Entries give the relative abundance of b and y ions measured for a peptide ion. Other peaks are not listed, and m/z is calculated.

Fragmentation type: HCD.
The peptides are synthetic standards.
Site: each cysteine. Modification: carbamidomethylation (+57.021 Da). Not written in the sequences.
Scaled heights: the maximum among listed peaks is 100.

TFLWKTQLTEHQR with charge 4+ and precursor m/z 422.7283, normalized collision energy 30
570.810=100 "y9++"
670.327=62 "y5"
663.849=52 "y10++"
506.762=44 "y8++"
1012.517=44 "y8"
783.411=41 "y6"
440.236=37 "y3"
569.279=34 "y4"
249.123=31 "b2"
442.902=26 "y10+++"
175.119=23 "y1"
911.469=19 "y7"
303.178=18 "y2"
480.597=14 "y11+++"
220.622=13 "y3++"
335.667=9 "y5++"
392.209=7 "y6++"
456.238=7 "y7++"
380.876=6 "y9+++"
529.619=2 "y12+++"
720.391=2 "y11++"
285.143=1 "y4++"
362.207=1 "b3"

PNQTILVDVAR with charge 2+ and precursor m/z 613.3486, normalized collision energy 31
672.404=100 "y6"
886.536=76 "y8"
785.488=62 "y7"
212.103=57 "b2"
1014.594=50 "y9"
559.320=41 "y5"
340.162=34 "b3"
345.224=27 "y3"
1128.637=27 "y10"
460.251=25 "y4"
441.209=17 "b4"
175.119=13 "y1"
554.293=7 "b5"
667.377=6 "b6"
246.156=5 "y2"
564.822=3 "y10++"
766.446=1 "b7"

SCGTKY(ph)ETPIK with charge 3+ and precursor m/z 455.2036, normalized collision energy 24
558.770=100 "y9++"
638.786=18 "y10++"
248.070=13 "b2"
147.113=7 "y1"
357.250=6 "y3"
458.297=4 "y4"
479.736=4 "y7++"
530.260=4 "y8++"
830.370=3 "y6"
1007.354=2 "b8"
504.181=1 "b8++"
587.340=1 "y5"

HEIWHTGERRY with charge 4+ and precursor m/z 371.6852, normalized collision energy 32
391.201=100 "y6++"
267.109=78 "b2"
459.731=75 "y7++"
380.193=39 "b3"
552.770=29 "y8++"
340.677=18 "y5++"
306.823=13 "y7+++"
247.645=12 "y3++"
494.283=5 "y3"
566.272=5 "b4"
609.312=4 "y9++"
182.081=3 "y1"
781.395=3 "y6"
368.849=2 "y8+++"
402.693=2 "b6++"
431.204=2 "b7++"
495.725=2 "b8++"
680.347=2 "y5"
406.544=1 "y9+++"

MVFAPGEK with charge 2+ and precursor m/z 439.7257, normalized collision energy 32
430.230=100 "y4"
648.335=26 "y6"
231.116=15 "b2"
501.267=13 "y5"
333.177=7 "y3"
747.404=6 "y7"
276.155=5 "y2"
147.113=3 "y1"
378.185=2 "b3"
215.618=1 "y4++"

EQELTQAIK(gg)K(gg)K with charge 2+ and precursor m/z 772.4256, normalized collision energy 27
1044.616=100 "y7"
815.510=56 "y5"
631.389=53 "y3"
943.568=46 "y6"
1157.700=40 "y8"
744.473=36 "y4"
387.151=34 "b3"
1286.743=33 "y9"
389.251=27 "y2"
643.875=26 "y9++"
258.108=25 "b2"
147.113=11 "y1"
522.812=11 "y7++"
800.378=11 "b7"
500.235=10 "b4"
707.904=8 "y10++"
1155.600=8 "b9"
579.354=7 "y8++"
729.341=7 "b6"
601.283=6 "b5"
1397.738=4 "b10"
913.463=3 "b8"

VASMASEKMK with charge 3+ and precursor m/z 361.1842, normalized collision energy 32
693.360=100 "y6"
622.323=51 "y5"
147.113=34 "y1"
278.153=30 "y2"
547.254=30 "b6"
406.248=29 "y3"
171.113=28 "b2"
824.400=19 "y7"
258.145=15 "b3"
535.291=15 "y4"
412.704=12 "y7++"
347.184=8 "y6++"
456.220=8 "y8++"
389.185=5 "b4"
911.432=5 "y8"
311.665=4 "y5++"

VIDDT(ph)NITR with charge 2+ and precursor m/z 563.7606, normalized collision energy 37
175.119=100 "y1"
914.362=80 "y7"
276.167=72 "y2"
503.294=72 "y4"
213.160=54 "b2"
389.251=24 "y3"
1027.446=15 "y8"

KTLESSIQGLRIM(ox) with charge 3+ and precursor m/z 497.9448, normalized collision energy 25
605.344=100 "y5"
646.341=67 "b6"
733.403=50 "y6"
759.425=35 "b7"
367.205=26 "y6++"
435.238=12 "y3"
607.349=12 "b11++"
548.323=10 "y4"
279.137=9 "y2"
166.053=7 "y1"
303.176=7 "y5++"
380.216=6 "b7++"
444.245=6 "b8++"
423.747=4 "y7++"
472.277=4 "b4"
663.891=4 "b12++"
472.756=3 "b9++"
559.309=3 "b5"
323.674=2 "b6++"
343.234=2 "b3"
887.483=2 "b8"
944.505=2 "b9"
274.665=1 "y4++"

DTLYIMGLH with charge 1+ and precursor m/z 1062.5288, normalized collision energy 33
156.077=100 "y1"
493.229=52 "b4"
457.223=48 "y4"
330.166=45 "b3"
326.182=37 "y3"
269.161=20 "y2"
570.307=18 "y5"
606.313=14 "b5"
217.082=9 "b2"
733.370=9 "y6"
794.375=8 "b7"
737.354=2 "b6"

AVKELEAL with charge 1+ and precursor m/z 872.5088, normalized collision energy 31
428.250=100 "b4"
541.334=62 "b5"
670.377=43 "b6"
702.403=41 "y6"
741.414=33 "b7"
299.208=28 "b3"
171.113=14 "b2"

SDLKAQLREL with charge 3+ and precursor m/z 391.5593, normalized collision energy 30
729.425=100 "y6"
429.264=46 "y7++"
658.388=25 "y5"
485.806=24 "y8++"
530.330=19 "y4"
543.319=15 "y9++"
417.246=13 "y3"
857.520=13 "y7"
203.066=12 "b2"
132.102=4 "y1"

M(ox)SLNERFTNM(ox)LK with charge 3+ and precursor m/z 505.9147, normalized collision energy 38
147.113=100 "y1"
584.793=85 "y9++"
260.197=52 "y2"
521.275=24 "y4"
622.323=18 "y5"
235.075=17 "b2"
527.771=17 "y8++"
641.335=14 "y10++"
407.232=12 "y3"
463.250=12 "y7++"
684.851=10 "y11++"
769.391=10 "y6"
1168.578=9 "y9"
348.159=4 "b3"

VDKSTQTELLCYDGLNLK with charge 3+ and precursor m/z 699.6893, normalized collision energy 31
982.466=100 "y8"
822.436=80 "y7"
659.372=56 "y6"
889.426=46 "b8"
544.345=41 "y5"
1002.510=36 "b9"
1095.550=33 "y9"
374.240=22 "y3"
445.217=17 "b8++"
491.737=15 "y8++"
1115.594=10 "b10"
501.759=9 "b9++"
760.384=9 "b7"
147.113=8 "y1"
1208.634=8 "y10"
215.103=7 "b2"
260.197=7 "y2"
487.324=5 "y4"
548.279=5 "y9++"
330.172=2 "b6++"
343.198=2 "b3"
380.695=2 "b7++"
430.230=2 "b4"
531.277=2 "b5"